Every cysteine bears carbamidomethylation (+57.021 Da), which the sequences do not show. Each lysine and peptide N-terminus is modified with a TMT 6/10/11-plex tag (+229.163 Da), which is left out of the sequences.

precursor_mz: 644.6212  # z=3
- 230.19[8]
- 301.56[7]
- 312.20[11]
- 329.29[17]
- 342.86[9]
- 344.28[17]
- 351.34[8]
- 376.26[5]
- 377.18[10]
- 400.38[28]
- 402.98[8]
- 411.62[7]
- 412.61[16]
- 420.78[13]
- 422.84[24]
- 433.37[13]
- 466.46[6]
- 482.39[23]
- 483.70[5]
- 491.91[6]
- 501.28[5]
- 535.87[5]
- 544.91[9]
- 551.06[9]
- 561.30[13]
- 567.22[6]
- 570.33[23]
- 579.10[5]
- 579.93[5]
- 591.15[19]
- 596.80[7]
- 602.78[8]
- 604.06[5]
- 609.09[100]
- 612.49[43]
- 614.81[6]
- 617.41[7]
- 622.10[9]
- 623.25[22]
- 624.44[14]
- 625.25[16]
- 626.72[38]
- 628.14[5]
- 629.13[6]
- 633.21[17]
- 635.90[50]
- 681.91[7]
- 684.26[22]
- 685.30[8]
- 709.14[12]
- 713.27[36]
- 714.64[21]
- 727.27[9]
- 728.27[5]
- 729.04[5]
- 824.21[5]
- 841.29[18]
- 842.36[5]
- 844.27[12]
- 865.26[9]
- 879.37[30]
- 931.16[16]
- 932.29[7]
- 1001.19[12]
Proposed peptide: NPENCSCQACGLHR
Estimated confidence: 99%
Modified residues: only the fixed ones; Mass error: +1.0 ppm; Organism: Homo sapiens; Neutral mass: 1930.842 Da
Ions assigned: 713.27 -> y6, 879.37 -> b13²⁺, 570.33 -> b3, 482.39 -> y4, 684.26 -> b4, 841.29 -> y7, 344.28 -> b1, 931.16 -> b6, 625.25 -> y5-NH3 or y10²⁺, 844.27 -> b5, 1001.19 -> y8, 312.20 -> y2, 544.91 -> y9²⁺, 685.30 -> b4 isotope, 932.29 -> b6 isotope, 681.91 -> y11²⁺, 842.36 -> y7 isotope, 501.28 -> y8²⁺

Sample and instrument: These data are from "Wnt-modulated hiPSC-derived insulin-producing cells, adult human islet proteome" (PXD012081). In terms of species, the sample is from Homo sapiens. Experimental condition: run type: fraction series; material: hiPSC-derived pancreatic endocrine cells and adult pancreatic islets (mixed in TMT pool); extract: basic pH reversed-phase peptide fraction. The protein sample was treated with trypsin for digestion. The spectra come from Orbitrap Fusion, and fragmentation was by CID. Low-resolution MS/MS; allow 0.5 m/z on fragment masses.